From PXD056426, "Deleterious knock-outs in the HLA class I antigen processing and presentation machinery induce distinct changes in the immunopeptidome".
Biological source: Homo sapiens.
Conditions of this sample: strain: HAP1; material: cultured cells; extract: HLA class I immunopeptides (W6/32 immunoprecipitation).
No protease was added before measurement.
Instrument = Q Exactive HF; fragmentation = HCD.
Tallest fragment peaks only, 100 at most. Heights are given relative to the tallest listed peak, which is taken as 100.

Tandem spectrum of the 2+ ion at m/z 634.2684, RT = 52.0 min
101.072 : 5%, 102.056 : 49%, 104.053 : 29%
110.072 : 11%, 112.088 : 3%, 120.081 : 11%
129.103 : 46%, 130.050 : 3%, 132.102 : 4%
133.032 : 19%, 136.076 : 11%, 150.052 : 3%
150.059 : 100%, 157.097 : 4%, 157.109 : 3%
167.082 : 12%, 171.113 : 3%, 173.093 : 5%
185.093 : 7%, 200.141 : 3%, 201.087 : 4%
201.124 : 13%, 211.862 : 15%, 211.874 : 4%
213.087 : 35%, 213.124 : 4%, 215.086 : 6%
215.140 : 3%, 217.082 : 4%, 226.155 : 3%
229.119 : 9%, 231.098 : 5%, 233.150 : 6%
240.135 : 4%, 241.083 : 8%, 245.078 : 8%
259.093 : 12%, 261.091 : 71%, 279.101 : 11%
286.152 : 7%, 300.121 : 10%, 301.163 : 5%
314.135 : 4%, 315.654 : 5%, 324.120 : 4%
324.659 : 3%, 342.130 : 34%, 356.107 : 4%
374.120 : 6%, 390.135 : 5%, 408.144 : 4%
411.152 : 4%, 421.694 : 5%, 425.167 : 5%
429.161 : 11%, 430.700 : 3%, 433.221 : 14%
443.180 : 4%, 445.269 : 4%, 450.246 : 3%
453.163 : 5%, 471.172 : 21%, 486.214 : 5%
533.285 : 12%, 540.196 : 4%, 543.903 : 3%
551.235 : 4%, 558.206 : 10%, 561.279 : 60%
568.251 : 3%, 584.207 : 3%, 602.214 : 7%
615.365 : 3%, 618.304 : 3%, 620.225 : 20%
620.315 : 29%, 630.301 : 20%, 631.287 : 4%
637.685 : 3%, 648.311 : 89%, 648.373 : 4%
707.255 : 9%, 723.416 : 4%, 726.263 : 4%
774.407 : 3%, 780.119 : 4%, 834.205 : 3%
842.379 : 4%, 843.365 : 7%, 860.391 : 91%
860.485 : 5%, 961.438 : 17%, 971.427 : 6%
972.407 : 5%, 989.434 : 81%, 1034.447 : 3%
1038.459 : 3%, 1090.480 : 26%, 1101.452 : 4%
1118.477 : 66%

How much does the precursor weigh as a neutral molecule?
The neutral mass is 1266.522 Da, from (m/z − 1.00728) × 2.

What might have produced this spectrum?
REFQSPDEEM (99%)

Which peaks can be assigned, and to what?
mz,ion
101.07,immonium Q
102.06,immonium E
104.05,immonium M
112.09,immonium R-NH3
120.08,immonium F
150.06,y1+
157.10,int SP-CO
167.08,int SP-H2O
185.09,int SP
213.09,int PD
217.08,int DE-CO
231.10,int EE-CO
241.08,int EE-H2O
245.08,int DE
259.09,int EE
261.09,y2-H2O+
279.10,y2+
286.15,b2+
300.12,int SPD
315.65,b5-H2O++
324.12,int PDE-H2O
324.66,b5++
342.13,int PDE
356.11,int DEE-H2O
374.12,int DEE
390.14,y3-H2O+
408.14,y3+
421.69,b7-H2O++
429.16,int SPDE
430.70,b7++
433.22,b3+
471.17,int PDEE
486.21,b8-H2O++
533.29,a4+
561.28,b4+
602.21,y5-H2O+
620.23,y5+
620.32,a5+
630.30,b5-H2O+
631.29,b5-NH3+
648.31,b5+
707.26,y6+
842.38,b7-H2O+
843.37,b7-NH3+
860.39,b7+
961.44,a8+
971.43,b8-H2O+
972.41,b8-NH3+
989.43,b8+
1090.48,a9+
1101.45,b9-NH3+
1118.48,b9+

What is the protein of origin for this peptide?
Splicing factor 3B subunit 1 (SF3B1, O75533), residues 775 to 784.

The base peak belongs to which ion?
The m/z 150.059 peak is y1+, meaning the last residue (M), charge 1+.